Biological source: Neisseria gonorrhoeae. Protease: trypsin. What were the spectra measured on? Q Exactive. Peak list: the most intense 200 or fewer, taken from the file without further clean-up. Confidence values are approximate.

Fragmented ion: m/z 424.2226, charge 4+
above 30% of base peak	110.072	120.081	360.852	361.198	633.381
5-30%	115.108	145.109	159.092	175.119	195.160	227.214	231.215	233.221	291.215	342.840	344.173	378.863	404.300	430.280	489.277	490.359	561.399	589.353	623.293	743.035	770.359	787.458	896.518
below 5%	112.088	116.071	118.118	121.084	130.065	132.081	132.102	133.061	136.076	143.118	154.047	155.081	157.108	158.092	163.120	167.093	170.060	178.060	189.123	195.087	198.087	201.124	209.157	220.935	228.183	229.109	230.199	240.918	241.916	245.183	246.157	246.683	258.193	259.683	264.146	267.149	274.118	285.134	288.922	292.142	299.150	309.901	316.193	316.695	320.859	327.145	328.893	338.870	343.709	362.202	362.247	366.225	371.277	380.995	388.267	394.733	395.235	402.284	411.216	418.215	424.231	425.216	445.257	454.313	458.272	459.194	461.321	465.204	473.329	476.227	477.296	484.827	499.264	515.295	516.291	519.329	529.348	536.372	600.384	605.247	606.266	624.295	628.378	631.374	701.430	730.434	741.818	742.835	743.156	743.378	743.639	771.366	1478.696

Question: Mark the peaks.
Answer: y(1) +R (175.12); y(2) +W (361.20); y(3) +D (476.23); y(4) +F (623.29); y(5) +F (770.36); b(1)++ +[iTRAQ4plex]-K[iTRAQ4plex] (209.16); b(2)++ +T (259.68); b(3) +D (633.38); b(4) +P (730.43); b(5) +G (787.46); y(1)-H2O (157.11); y(1)-NH3 (158.09); y(2)-NH3 (344.17); y(3)-NH3 (459.19); y(4)-NH3 (606.27); a(2) (490.36); PG internal (155.08); GH-CO internal (167.09); GH internal (195.09); HF internal (285.13); PGH internal (292.14); immonium H (110.07); immonium R-NH3 (112.09); immonium F (120.08); immonium W (159.09); intact tag (145.11); reporter ion (115.11); immonium F 13C (121.08); y(2) 13C (362.20); y(4) 13C (624.30); y(5) 13C (771.37)

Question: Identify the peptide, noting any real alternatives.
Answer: [iTRAQ4plex]-K[iTRAQ4plex]TDPGHFFDWR
Match confidence: 99%

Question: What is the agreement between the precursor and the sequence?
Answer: The calculated m/z equals 424.2227; accordingly, the error equals -0.2 ppm.

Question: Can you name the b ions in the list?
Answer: b1, b2, b3, b4 and b5.